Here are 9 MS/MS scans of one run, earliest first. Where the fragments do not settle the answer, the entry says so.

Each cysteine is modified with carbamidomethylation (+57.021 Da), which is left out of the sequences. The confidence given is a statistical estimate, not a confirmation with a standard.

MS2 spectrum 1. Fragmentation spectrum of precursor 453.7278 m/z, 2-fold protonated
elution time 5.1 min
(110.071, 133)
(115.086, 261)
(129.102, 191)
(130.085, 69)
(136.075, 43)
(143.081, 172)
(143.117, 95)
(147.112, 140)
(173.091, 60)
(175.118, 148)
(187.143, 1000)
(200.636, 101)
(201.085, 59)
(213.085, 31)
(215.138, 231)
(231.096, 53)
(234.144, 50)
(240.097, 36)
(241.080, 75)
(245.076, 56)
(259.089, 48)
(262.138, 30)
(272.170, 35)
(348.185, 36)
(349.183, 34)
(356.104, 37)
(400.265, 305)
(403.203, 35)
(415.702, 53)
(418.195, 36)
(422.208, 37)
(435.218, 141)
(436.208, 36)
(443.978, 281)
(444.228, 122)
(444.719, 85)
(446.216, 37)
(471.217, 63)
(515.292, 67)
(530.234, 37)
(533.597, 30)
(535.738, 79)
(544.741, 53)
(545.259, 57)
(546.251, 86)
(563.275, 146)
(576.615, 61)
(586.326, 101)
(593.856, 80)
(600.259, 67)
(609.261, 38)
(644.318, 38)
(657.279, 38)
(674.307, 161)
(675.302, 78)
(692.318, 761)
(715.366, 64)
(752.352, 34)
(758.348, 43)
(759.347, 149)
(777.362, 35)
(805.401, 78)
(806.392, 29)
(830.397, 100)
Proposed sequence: TLEQSNSK
Confidence: 0.99
Close rivals: none close
Elemental formula: C36H63N11O16
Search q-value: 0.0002
Protein match: Keratin, type I cytoskeletal 20 (KRT20, P35900)
Protein's organism: Homo sapiens
Neutral mass: 905.441 Da
Fragment annotation: y1-H2O+ = 129.102; y1-NH3+ = 130.085; y1+ = 147.112; a2+ = 187.143; b2+ = 215.138; y2+ = 234.144; y3+ = 348.185; y7++ = 403.203; y4-NH3+ = 418.195; y4+ = 435.218; prec-H2O++ = 444.719; y5-NH3+ = 546.251; y5+ = 563.275; y6-H2O+ = 674.307; y6+ = 692.318; y7+ = 805.401

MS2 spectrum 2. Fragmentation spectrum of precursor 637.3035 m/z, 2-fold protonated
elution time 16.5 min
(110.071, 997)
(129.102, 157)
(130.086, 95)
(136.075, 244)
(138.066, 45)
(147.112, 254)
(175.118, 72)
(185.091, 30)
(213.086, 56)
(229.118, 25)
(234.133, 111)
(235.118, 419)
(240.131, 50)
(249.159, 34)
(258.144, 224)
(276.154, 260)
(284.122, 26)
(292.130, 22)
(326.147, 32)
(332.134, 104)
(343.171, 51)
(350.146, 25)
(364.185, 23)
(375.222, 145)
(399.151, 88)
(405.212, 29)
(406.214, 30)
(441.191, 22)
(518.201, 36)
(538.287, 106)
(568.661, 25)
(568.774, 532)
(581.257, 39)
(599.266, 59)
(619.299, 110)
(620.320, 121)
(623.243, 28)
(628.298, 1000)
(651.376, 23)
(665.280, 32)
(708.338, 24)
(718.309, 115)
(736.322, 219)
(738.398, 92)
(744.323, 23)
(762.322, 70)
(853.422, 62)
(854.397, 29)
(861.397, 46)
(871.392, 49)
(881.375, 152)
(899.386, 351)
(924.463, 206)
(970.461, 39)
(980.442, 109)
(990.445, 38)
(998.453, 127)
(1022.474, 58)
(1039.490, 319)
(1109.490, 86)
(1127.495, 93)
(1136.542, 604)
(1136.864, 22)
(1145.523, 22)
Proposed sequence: HPDADSLYVEK
Confidence: 0.99
Close rivals: none close
Elemental formula: C56H84N14O20
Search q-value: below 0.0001
Protein match: Tyrosine--tRNA ligase, cytoplasmic (YARS1, P54577)
Protein's organism: Homo sapiens
Neutral mass: 1272.592 Da
Fragment annotation: imm H = 110.071; y1-H2O+ = 129.102; y1-NH3+ = 130.086; imm Y = 136.075; y1+ = 147.112; int. PD-CO = 185.091; int. PD = 213.086; int. VE = 229.118; b2+ = 235.118; y2-H2O+ = 258.144; y2+ = 276.154; int. PDA = 284.122; b3-H2O+ = 332.134; b3+ = 350.146; int. SLY = 364.185; y3+ = 375.222; int. PDAD = 399.151; b8-H2O++ = 441.191; b5-H2O+ = 518.201; y4+ = 538.287; y10++ = 568.774; int. PDADSL = 599.266; b6+ = 623.243; prec-H2O++ = 628.298; b7-H2O+ = 718.309; b7+ = 736.322; y6+ = 738.398; y7+ = 853.422; a8+ = 871.392; b8-H2O+ = 881.375; b8+ = 899.386; y8+ = 924.463; a9+ = 970.461; b9-H2O+ = 980.442; b9+ = 998.453; y9+ = 1039.490; b10-H2O+ = 1109.490; b10+ = 1127.495; y10+ = 1136.542

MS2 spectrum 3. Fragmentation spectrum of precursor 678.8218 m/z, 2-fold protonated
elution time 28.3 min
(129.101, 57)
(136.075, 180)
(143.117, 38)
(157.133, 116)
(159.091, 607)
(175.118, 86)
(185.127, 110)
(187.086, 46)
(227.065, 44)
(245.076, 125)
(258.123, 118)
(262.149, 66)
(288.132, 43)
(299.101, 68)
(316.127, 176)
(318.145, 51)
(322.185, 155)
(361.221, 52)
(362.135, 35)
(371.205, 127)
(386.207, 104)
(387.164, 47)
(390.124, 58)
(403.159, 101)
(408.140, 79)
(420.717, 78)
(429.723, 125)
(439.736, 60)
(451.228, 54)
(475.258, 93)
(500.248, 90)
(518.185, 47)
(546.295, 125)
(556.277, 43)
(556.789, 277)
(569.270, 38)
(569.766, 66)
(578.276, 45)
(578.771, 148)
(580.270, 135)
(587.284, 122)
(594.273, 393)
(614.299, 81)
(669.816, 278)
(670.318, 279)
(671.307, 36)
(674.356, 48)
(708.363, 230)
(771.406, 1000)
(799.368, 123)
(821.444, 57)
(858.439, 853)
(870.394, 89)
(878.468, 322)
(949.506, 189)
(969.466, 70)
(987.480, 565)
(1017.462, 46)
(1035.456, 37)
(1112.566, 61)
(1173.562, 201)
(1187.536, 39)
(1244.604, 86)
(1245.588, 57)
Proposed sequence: EDYAGLKEEFR
Confidence: 0.99
Close rivals: none close
Elemental formula: C60H89N15O21
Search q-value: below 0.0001
Protein match: Glutathione S-transferase omega-1 (GSTO1, P78417)
Protein's organism: Homo sapiens
Neutral mass: 1355.629 Da
Fragment annotation: imm Y = 136.075; y1+ = 175.118; b2-H2O+ = 227.065; b2+ = 245.076; y2+ = 322.185; b3-H2O+ = 390.124; b3+ = 408.140; y7++ = 439.736; y3+ = 451.228; y8++ = 475.258; b5-H2O+ = 518.185; y9++ = 556.789; y4+ = 580.270; y10++ = 614.299; prec-H2O++ = 669.816; prec-H2O++ 13C = 670.318; y5+ = 708.363; y6+ = 821.444; y7+ = 878.468; y8+ = 949.506; b9+ = 1035.456; y9+ = 1112.566

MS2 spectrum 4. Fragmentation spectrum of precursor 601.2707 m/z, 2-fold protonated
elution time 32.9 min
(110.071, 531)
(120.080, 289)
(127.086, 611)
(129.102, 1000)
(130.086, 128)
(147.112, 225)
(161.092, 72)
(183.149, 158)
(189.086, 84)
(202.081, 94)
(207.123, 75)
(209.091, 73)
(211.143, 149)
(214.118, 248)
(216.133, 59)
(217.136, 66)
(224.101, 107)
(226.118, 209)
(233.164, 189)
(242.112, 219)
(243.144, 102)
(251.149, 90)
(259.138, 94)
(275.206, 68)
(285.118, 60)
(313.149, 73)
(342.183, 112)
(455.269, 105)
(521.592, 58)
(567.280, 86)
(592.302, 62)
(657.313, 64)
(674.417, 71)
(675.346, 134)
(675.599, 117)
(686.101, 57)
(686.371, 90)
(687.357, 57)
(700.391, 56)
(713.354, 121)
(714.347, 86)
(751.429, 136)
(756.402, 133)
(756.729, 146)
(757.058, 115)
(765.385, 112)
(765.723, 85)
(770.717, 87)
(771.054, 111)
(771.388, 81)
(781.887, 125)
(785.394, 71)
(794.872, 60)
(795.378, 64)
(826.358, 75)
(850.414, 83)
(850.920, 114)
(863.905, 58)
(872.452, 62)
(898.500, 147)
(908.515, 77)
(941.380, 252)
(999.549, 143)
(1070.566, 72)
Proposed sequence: FLDNFDSSEK
Confidence: 0.75
Close rivals: none close
Neutral mass: 1200.527 Da
Fragment annotation: imm F = 120.080; y1-H2O+ = 129.102; y1-NH3+ = 130.086; y1+ = 147.112; a2+ = 233.164; y7+ = 826.358; y8+ = 941.380

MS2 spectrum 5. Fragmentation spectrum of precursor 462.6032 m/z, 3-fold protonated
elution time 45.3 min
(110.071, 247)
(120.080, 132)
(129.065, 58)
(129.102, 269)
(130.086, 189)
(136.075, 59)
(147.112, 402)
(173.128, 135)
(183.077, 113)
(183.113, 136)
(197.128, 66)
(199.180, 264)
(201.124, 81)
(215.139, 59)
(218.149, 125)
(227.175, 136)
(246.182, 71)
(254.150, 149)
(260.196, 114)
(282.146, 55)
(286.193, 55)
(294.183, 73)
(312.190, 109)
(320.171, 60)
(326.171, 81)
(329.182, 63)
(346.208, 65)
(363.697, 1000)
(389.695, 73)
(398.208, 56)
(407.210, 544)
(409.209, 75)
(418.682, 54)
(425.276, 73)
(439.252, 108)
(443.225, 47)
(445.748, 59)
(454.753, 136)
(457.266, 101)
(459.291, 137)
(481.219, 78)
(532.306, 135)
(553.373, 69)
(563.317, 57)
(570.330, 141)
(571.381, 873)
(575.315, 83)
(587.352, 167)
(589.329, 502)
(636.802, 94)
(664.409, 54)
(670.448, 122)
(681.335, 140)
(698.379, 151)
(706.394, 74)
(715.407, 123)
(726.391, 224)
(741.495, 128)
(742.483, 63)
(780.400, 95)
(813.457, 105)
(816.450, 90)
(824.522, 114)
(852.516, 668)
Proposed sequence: IIETLTQQLQAK
Confidence: 0.99
Close rivals: none close
Elemental formula: C61H108N16O20
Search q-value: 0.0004
Protein match: Prefoldin subunit 2 (PFDN2, Q9UHV9)
Protein's organism: Homo sapiens
Neutral mass: 1384.788 Da
Fragment annotation: y1-H2O+ = 129.102; y1-NH3+ = 130.086; y1+ = 147.112; a2+ = 199.180; y2-NH3+ = 201.124; y2+ = 218.149; b2+ = 227.175; y5++ = 294.183; y3-NH3+ = 329.182; y3+ = 346.208; b4-H2O+ = 439.252; b4+ = 457.266; y4+ = 459.291; y5-NH3+ = 570.330; y5+ = 587.352; y6-NH3+ = 698.379; y6+ = 715.407; y7+ = 816.450

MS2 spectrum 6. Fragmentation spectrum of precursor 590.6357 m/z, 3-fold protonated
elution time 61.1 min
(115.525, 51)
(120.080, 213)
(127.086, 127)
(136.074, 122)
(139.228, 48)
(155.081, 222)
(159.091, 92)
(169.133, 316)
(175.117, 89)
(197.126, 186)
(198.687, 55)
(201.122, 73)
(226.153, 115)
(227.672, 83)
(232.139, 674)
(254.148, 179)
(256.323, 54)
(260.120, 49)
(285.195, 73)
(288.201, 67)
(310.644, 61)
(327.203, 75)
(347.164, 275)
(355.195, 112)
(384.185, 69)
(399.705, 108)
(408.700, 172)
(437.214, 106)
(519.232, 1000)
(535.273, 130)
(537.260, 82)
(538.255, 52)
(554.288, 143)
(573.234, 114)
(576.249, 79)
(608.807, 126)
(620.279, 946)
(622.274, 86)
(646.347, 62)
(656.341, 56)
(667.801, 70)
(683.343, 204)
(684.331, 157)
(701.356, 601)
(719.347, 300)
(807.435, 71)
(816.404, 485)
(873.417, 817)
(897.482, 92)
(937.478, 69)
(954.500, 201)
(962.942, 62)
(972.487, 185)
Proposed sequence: GPSQALFPVGPVTPSCR
Confidence: 0.99
Close rivals: none close
Elemental formula: C78H124N22O23S
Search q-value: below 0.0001
Protein match: Leukocyte immunoglobulin-like receptor subfamily B member 5 (LILRB5, O75023)
Protein's organism: Homo sapiens
Neutral mass: 1768.885 Da
Fragment annotation: imm F = 120.080; a2+ = 127.086; b2+ = 155.081; int. PV-CO = 169.133; y1+ = 175.117; int. PV = 197.126; int. VT = 201.122; int. PVG = 254.148; y4++ = 260.120; y5++ = 310.644; int. GPVT = 355.195; int. PSQA = 384.185; y7++ = 408.700; y8++ = 437.214; y4+ = 519.232; y10++ = 535.273; b6-NH3+ = 537.260; b6+ = 554.288; y11++ = 608.807; y5+ = 620.279; y12-H2O++ = 656.341; b7-H2O+ = 683.343; b7-NH3+ = 684.331; b7+ = 701.356; y6+ = 719.347; y7+ = 816.404; y8+ = 873.417; b9+ = 897.482; b10-NH3+ = 937.478; b10+ = 954.500; y9+ = 972.487

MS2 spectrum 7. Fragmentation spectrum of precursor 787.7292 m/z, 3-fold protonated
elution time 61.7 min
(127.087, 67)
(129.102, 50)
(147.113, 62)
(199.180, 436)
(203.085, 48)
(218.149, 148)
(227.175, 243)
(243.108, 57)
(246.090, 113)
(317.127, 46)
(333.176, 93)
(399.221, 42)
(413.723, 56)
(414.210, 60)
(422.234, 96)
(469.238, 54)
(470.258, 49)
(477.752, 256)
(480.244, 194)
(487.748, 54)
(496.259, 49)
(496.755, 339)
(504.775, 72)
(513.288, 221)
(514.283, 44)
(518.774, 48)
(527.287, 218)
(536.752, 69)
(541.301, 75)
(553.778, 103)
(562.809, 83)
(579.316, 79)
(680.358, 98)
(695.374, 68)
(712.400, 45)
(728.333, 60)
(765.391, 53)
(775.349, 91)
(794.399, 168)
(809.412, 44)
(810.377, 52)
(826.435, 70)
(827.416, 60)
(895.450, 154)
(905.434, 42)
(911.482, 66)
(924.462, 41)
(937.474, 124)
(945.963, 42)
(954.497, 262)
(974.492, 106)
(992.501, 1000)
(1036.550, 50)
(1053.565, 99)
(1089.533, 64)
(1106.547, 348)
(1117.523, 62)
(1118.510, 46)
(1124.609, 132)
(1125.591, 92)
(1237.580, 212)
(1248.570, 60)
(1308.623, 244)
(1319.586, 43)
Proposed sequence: LIGDAAKNQVAM(ox)NPQNTVFDAK
Confidence: 0.99
Close rivals: none close
Elemental formula: C101H165N29O34S
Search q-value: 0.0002
Protein match: Heat shock 70 kDa protein 1-like (HSPA1L, P34931)
Protein's organism: Homo sapiens
Neutral mass: 2360.166 Da
Fragment annotation: y1-H2O+ = 129.102; y1+ = 147.113; a2+ = 199.180; y2+ = 218.149; b2+ = 227.175; y3+ = 333.176; b4+ = 399.221; b5+ = 470.258; y4+ = 480.244; b6+ = 541.301; y5+ = 579.316; y6+ = 680.358; y7+ = 794.399; y8-NH3+ = 905.434; b9+ = 911.482; y17-H2O++ = 937.474

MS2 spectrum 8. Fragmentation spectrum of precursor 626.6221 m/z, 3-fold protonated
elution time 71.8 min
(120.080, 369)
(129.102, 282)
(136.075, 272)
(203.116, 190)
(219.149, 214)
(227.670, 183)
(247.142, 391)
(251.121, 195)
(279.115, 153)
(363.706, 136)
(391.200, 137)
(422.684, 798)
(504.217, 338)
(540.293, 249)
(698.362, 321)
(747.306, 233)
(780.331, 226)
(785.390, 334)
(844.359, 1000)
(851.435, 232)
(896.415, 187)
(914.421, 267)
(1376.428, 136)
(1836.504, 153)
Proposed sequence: FMEPVTMQESGTFAFR
Confidence: 0.90
Close rivals: none close
Elemental formula: C84H124N20O25S2
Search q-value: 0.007
Protein match: Plexin-B2 (PLXNB2, O15031)
Protein's organism: Homo sapiens
Neutral mass: 1876.844 Da
Fragment annotation: imm F = 120.080; a2+ = 251.121; b2+ = 279.115; y4+ = 540.293; y6+ = 698.362; y7+ = 785.390; y8-H2O+ = 896.415; y8+ = 914.421

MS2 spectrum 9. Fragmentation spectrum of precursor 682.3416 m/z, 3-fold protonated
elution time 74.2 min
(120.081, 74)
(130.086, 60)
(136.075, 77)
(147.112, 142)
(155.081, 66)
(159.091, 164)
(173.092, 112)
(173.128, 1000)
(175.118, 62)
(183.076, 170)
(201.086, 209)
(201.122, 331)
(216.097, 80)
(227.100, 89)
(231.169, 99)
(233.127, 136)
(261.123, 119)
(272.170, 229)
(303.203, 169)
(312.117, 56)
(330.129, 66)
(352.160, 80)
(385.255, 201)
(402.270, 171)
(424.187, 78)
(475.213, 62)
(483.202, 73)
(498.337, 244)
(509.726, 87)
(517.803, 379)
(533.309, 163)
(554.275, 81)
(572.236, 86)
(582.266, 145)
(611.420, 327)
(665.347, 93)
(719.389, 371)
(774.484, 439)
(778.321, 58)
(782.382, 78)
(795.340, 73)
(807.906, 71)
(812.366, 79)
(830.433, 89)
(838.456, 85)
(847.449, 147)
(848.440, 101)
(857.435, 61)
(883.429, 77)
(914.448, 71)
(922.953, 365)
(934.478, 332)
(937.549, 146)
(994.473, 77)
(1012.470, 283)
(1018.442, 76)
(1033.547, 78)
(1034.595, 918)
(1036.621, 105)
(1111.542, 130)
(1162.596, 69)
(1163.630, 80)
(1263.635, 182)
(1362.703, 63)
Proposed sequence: SLMVDHVTEVSQWMVGVK
Confidence: 0.99
Close rivals: none close
Elemental formula: C90H145N23O27S2
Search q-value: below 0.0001
Protein match: Steroid receptor RNA activator 1 (SRA1, Q9HD15)
Protein's organism: Homo sapiens
Neutral mass: 2044.003 Da
Fragment annotation: y1-NH3+ = 130.086; y1+ = 147.112; imm W = 159.091; a2+ = 173.128; b2+ = 201.122; int. SQ = 216.097; y3+ = 303.203; int. VDH = 352.160; y4+ = 402.270; int. MVDH = 483.202; y5+ = 533.309; y6+ = 719.389; b7+ = 782.382; y14++ = 807.906; y7+ = 847.449; y15++ = 857.435; b8+ = 883.429; y16++ = 922.953; y8+ = 934.478; b9+ = 1012.470; y9+ = 1033.547; b10+ = 1111.542; y10+ = 1162.596; y11+ = 1263.635; y12+ = 1362.703
Further peaks fit a co-eluting peptide: EAEPYYLLLPR, charge 2, m/z 682.36; its peaks: y1+ = 175.118; b2+ = 201.086; y2+ = 272.170; b3+ = 330.129; y3+ = 385.255; y4+ = 498.337; y5+ = 611.420; y6+ = 774.484; y7+ = 937.549; y8+ = 1034.595

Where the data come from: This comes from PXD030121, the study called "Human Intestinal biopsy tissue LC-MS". The specimen is from Homo sapiens. Biopsy ground in liquid nitrogen, TCA/acetone precipitation, urea solubilisation, reduction/alkylation, trypsin digestion; EASY-nLC 1200 nanoflow LC, Orbitrap Exploris 480, label-free. Recorded for this sample: material: colon biopsy tissue; clinical group: severe ulcerative colitis; treatment: none (no infliximab history). Proteins were cut into peptides with trypsin. The peptide ions were fragmented by HCD; the mass spectrometer was Orbitrap Exploris 480.